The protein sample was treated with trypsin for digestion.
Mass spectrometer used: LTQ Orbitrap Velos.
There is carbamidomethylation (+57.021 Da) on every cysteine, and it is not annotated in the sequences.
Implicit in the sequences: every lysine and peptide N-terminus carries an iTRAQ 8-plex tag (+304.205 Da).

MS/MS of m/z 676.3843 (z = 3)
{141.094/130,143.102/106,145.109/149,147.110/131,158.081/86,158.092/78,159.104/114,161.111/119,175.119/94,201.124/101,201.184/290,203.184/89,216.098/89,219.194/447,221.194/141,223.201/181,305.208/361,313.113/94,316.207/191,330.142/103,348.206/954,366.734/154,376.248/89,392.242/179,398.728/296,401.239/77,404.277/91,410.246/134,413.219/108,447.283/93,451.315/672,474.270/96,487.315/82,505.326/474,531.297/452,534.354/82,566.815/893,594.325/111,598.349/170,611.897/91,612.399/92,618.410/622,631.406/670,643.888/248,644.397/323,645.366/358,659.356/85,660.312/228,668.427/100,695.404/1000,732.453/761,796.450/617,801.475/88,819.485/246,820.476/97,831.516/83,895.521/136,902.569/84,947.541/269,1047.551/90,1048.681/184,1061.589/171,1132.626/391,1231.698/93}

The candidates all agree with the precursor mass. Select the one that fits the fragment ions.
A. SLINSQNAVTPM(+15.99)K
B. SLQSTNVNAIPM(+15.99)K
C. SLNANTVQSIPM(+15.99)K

Final answer: A, SLINSQNAVTPM(+15.99)K. Matched b and y ions stand at 16 for A, 6 for B and 8 for C.

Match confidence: very high, 99%
Peak annotations:
695.404 → y3
348.206 → y3(2+)
732.453 → b4
451.315 → y1
631.406 → y3-CH4SO
618.410 → b3
796.450 → y4
505.326 → b2
1132.626 → b8
398.728 → y4(2+)
947.541 → b6
819.485 → b5
316.207 → y3-CH4SO(2+)
392.242 → b1
1061.589 → b7
598.349 → y2
895.521 → y5
330.142 → internal NSQ
201.124 → internal VT
1231.698 → b9
216.098 → internal SQ
801.475 → b5-H2O
831.516 → y5-CH4SO
487.315 → b2-H2O
534.354 → y2-CH4SO